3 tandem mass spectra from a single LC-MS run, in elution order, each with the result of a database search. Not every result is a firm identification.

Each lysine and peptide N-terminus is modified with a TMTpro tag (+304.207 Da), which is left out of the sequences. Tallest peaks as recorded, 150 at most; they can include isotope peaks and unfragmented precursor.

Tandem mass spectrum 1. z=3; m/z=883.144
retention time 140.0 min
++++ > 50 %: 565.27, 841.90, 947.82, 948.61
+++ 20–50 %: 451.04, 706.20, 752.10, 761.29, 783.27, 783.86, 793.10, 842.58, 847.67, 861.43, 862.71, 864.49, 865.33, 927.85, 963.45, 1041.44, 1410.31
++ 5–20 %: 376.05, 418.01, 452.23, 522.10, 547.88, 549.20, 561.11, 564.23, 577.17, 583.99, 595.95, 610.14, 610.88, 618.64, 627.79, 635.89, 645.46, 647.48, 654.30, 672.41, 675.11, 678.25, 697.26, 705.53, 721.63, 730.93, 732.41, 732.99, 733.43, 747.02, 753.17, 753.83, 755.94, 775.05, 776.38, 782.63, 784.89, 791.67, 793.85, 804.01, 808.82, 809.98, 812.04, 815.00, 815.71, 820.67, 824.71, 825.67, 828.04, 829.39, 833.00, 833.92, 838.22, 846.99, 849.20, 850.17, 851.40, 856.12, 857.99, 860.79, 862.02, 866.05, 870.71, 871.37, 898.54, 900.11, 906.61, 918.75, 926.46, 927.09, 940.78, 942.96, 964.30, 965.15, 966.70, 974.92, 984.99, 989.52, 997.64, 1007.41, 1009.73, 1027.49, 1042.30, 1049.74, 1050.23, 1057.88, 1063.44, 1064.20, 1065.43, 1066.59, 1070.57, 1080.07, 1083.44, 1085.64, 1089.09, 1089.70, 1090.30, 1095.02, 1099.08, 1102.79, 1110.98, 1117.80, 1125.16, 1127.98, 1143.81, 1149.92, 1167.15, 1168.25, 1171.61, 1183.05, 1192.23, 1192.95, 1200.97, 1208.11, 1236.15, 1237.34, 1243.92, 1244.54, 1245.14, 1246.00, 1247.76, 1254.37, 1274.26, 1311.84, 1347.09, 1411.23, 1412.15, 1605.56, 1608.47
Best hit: M(+15.99)NRELSIEVRGEAYMPK (confidence 55%)
Peak labels: {"451.04": "y1", "647.48": "b8(2+)", "678.25": "y9(2+)", "697.26": "b9(2+)", "775.05": "b10(2+)", "842.58": "y4 or y12(2+)", "851.40": "b4", "963.45": "y14(2+)", "984.99": "b14(2+)", "1041.44": "y15(2+) or b15-H2O(2+)", "1099.08": "b16(2+) or y16(2+)"}

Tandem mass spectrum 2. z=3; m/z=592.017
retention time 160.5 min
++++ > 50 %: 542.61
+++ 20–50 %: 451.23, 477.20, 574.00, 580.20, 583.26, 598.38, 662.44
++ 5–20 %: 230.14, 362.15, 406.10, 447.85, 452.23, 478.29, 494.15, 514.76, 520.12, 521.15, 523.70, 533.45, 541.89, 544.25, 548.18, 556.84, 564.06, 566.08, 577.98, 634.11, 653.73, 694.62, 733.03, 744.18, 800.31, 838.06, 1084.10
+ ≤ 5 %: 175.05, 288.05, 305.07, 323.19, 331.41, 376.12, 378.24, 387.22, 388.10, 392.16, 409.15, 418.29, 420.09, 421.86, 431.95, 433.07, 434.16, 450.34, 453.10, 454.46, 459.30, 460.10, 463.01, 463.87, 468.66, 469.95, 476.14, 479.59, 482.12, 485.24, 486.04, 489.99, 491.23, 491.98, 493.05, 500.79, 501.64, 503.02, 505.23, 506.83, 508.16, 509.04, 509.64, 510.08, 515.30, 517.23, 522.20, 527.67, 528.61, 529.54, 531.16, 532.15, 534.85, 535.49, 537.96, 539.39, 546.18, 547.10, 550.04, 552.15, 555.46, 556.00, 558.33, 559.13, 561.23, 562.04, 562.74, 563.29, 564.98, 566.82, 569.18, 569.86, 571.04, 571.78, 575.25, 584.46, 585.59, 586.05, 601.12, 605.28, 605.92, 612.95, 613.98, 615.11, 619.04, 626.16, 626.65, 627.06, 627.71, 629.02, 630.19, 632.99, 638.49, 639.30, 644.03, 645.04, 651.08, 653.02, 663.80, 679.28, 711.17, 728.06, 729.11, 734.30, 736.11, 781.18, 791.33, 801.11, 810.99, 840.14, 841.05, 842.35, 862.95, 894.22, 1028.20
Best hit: unassigned

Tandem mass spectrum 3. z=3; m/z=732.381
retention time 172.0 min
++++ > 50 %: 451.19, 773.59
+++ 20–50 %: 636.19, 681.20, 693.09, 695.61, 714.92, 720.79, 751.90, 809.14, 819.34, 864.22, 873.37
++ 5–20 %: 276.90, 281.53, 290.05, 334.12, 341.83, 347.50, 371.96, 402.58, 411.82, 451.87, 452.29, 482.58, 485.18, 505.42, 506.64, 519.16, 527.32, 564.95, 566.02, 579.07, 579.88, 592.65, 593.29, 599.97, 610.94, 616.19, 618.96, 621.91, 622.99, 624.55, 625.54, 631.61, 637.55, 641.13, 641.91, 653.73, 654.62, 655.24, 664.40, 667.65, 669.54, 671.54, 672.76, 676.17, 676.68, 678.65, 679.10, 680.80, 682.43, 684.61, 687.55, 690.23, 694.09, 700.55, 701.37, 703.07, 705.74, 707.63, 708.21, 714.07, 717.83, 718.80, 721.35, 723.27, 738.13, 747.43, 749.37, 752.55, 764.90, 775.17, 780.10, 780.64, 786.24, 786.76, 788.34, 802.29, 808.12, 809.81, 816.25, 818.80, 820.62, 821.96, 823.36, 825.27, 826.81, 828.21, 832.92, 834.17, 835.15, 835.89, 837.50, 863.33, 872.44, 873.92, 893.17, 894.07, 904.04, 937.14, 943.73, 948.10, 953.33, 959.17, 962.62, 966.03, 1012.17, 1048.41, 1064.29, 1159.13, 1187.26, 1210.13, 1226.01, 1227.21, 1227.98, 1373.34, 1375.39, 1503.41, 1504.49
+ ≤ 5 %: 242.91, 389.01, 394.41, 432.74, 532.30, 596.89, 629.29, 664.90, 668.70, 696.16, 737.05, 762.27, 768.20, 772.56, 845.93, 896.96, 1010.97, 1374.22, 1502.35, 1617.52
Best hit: unidentified

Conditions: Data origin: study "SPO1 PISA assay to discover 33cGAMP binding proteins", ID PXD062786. Sample: Bacillus phage SPO1. Proteins were subjected to digestion with trypsin. Measured on Orbitrap Eclipse (CID). Fragment tolerance: 0.5 m/z.